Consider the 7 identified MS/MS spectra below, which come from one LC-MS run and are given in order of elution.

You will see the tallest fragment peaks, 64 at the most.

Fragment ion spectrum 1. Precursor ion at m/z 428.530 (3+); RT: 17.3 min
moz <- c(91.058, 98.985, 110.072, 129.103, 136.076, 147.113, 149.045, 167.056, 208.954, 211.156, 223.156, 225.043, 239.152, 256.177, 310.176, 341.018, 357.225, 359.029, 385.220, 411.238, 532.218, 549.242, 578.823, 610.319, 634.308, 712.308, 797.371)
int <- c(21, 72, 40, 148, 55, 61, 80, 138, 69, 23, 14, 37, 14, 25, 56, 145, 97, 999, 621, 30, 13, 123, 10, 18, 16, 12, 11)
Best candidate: QSSSPYEDKDK
Probability correct: 90%
Modifications: none | Monoisotopic mass: 1282.5677 Da | Protein's organism: Mus musculus | Stretches of unproven order: Q1-P5, E7-D10
Fragment assignments: 129.10 = y(1)-H2O; 136.08 = imm(Y); 147.11 = y(1); 634.31 = y(5); 797.37 = y(6)

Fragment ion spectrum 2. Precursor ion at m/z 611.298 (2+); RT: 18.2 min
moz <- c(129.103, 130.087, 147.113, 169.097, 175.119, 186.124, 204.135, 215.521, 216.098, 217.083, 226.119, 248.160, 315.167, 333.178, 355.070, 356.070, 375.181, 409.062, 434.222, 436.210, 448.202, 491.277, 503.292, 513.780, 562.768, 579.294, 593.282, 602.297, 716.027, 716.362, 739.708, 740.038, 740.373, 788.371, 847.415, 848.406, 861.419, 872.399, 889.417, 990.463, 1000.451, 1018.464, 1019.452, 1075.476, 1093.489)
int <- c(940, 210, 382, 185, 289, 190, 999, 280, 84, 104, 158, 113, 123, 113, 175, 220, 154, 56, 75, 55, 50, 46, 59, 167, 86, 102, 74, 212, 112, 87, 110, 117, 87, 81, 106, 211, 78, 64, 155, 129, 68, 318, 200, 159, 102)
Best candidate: SMRPQTSTEGK
Probability correct: 99%
Modifications: none | Monoisotopic mass: 1220.5819 Da | Protein's organism: Mus musculus | Stretches of unproven order: S1-R3, P4-S7
Fragment assignments: 129.10 = y(1)-H2O; 130.09 = y(1)-NH3; 147.11 = y(1); 186.12 = y(2)-H2O; 204.14 = y(2); 226.12 = internal-PQ; 315.17 = y(3)-H2O; 333.18 = y(3); 375.18 = b(3); 434.22 = y(4); 436.21 = b(8)-H2O^2; 602.30 = prec-H2O^2; 788.37 = b(7); 847.42 = y(8); 861.42 = a(8); 872.40 = b(8)-NH3; 889.42 = b(8); 990.46 = a(9); 1000.45 = b(9)-H2O; 1018.46 = b(9); 1075.48 = b(10)

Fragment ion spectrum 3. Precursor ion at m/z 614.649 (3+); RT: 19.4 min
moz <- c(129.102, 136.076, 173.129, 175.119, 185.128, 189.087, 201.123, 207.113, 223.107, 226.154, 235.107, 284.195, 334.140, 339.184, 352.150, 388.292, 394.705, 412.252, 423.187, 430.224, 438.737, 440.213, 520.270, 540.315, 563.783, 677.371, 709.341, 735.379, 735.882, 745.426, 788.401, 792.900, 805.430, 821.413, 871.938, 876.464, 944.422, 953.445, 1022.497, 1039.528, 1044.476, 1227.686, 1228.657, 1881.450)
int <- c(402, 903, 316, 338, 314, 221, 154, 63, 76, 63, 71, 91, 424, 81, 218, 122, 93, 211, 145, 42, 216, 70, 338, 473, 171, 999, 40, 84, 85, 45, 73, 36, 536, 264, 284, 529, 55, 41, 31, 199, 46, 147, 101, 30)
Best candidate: VTGDNQPKEQGQGDLKK
Probability correct: 90%
Modifications: none | Monoisotopic mass: 1840.9279 Da | Protein's organism: Mus musculus | Stretches of unproven order: N5-Q10, G11-D14, L15-K17
Fragment assignments: 129.10 = y(1)-H2O; 173.13 = a(2); 201.12 = b(2); 388.29 = y(3); 735.38 = y(13)^2; 735.88 = y(13)^2 isotope; 745.43 = y(7); 792.90 = y(14)^2; 821.41 = y(15)^2; 871.94 = y(16)^2

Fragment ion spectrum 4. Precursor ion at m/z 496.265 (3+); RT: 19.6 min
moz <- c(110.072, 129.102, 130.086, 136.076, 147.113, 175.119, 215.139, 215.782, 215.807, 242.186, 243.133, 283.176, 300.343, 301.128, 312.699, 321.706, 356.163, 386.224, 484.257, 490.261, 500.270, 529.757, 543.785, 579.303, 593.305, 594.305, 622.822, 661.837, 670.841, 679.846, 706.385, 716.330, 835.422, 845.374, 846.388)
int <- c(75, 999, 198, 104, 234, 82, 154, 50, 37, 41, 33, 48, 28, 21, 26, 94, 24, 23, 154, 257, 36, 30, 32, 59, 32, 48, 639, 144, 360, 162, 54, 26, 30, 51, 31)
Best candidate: ELMRGEEGRPGKK
Probability correct: 90%
Modifications: none | Monoisotopic mass: 1485.7722 Da | Protein's organism: Mus musculus | Stretches of unproven order: E1-L2, M3-E6, G8-R9, P10-K12
Fragment assignments: 129.10 = y(1)-H2O; 130.09 = y(1)-NH3; 147.11 = y(1); 215.14 = a(2); 243.13 = b(2); 283.18 = internal-PGK; 321.71 = y(6)^2; 356.16 = b(3)-H2O; 386.22 = y(7)^2; 490.26 = prec-H2O^3; 529.76 = b(9)^2; 622.82 = y(11)^2; 661.84 = b(12)-H2O^2; 670.84 = b(12)^2; 716.33 = b(6); 845.37 = b(7)

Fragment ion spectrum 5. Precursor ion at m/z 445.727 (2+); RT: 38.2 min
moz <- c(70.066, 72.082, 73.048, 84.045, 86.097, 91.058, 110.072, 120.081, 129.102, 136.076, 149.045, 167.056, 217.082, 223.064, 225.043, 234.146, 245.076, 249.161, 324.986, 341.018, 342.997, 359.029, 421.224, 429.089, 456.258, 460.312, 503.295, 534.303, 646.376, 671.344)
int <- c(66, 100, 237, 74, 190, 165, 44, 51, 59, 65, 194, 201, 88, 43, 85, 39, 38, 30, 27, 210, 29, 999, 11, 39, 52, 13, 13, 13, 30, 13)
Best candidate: DEADLISK
Probability correct: 90%
Modifications: none | Monoisotopic mass: 889.4393 Da | Protein's organism: Mus musculus | Stretches of unproven order: D1-E2, A3-D4, S7-K8
Fragment assignments: 84.05 = imm(E-H2O); 86.10 = imm(L/I); 129.10 = y(1)-H2O; 217.08 = a(2); 234.15 = y(2); 245.08 = b(2); 460.31 = y(4); 646.38 = y(6)

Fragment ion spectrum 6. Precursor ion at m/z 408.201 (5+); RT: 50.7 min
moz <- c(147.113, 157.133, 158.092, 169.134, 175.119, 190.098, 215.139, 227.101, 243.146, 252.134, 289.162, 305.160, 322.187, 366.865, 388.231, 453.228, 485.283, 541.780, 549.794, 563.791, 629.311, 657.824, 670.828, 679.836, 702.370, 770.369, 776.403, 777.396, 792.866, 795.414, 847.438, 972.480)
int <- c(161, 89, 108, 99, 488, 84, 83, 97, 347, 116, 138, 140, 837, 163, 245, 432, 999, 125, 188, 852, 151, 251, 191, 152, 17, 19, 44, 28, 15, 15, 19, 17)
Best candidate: ARFDRLETHMTPEMFR
Probability correct: 90%
Modifications: none | Monoisotopic mass: 2035.9720 Da | Protein's organism: Mus musculus | Stretches of unproven order: A1-H9, P12-E13
Fragment assignments: 158.09 = y(1)-NH3; 175.12 = y(1); 227.10 = internal-PE; 305.16 = y(2)-NH3; 322.19 = y(2); 453.23 = y(3); 563.79 = b(9)^2; 629.31 = b(10)^2; 670.83 = b(11)-H2O^2; 679.84 = b(11)^2; 972.48 = b(8)-NH3

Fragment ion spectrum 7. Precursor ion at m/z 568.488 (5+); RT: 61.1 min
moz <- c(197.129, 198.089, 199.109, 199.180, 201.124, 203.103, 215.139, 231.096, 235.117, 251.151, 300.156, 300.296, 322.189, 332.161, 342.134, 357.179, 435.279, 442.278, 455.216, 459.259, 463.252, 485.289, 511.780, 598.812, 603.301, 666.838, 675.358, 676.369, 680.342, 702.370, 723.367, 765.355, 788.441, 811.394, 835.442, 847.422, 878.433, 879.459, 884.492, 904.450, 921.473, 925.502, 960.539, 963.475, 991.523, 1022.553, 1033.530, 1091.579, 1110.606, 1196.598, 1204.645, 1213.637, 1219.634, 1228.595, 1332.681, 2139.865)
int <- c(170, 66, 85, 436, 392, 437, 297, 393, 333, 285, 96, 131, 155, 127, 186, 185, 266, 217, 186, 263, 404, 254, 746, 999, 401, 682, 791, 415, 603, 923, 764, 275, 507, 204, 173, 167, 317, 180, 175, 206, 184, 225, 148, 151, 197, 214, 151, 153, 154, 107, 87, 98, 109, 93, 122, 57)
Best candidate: AVSHAHVPSFLADFYSSPHLHSLYR
Probability correct: 90%
Modifications: none | Monoisotopic mass: 2837.4038 Da | Protein's organism: Mus musculus | Stretches of unproven order: A1-H6, P8-F10, L11-A12, H21-R25
Fragment assignments: 197.13 = internal-VP; 201.12 = internal-SL; 235.12 = internal-PH; 251.15 = internal-HL; 300.16 = internal-LAD; 332.16 = internal-PSF; 463.25 = y(7)^2; 511.78 = y(8)^2; 598.81 = y(10)^2; 603.30 = b(6); 666.84 = b(13)^2; 675.36 = y(5); 680.34 = y(11)^2; 702.37 = b(7); 788.44 = y(6); 811.39 = y(13)^2; 925.50 = y(7); 1022.55 = y(8); 1033.53 = b(10); 1091.58 = y(9)-H2O; 1332.68 = b(13)

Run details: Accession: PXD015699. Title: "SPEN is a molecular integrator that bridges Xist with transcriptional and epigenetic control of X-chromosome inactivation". Organism: Mus musculus. Sample details: material: nuclear extract; extract: GFP-trap immunoprecipitate. Proteins were proteolysed with trypsin. Mass spectrometer Q Exactive HF-X, fragmentation HCD.